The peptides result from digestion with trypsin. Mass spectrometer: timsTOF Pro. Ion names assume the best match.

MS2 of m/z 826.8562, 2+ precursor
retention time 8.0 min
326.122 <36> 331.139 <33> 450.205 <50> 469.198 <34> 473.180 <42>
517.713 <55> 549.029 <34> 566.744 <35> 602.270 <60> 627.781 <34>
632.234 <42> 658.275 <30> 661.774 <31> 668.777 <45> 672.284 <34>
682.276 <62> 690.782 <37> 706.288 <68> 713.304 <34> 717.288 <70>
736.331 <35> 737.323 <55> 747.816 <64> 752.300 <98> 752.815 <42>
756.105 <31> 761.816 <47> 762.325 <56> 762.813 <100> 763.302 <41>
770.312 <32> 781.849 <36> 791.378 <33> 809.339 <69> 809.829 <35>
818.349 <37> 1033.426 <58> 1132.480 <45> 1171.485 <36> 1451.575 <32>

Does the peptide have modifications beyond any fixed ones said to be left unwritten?
Yes. To report: carbamidomethylation on C7 and carbamidomethylation on C11.

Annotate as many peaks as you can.
450.205: y4, 706.288: y12^2+, 770.312: y13^2+ +Q, 736.331: b6, 1033.426: b8 +C(+57.02)H, 1132.480: b9 +V, 566.744: b9^2+, 602.270: b10^2+ +A, 682.276: b11^2+ +C(+57.02), 761.816: y13-17^2+, 717.288: b12-17^2+, 752.300: b13-18^2+, 752.815: b13-17^2+, 818.349: prec-17^2+, 331.139: internal VAC(+57.02), 762.325: y13-17^2+ 13C

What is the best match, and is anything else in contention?
#1 LQENNHC(+57.02)HVAC(+57.02)SAL	confident

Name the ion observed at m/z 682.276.
Ion: b11^2+. m/z: 682.276. Corresponds to the first 11 residues (LQENNHCHVAC), charge 2+.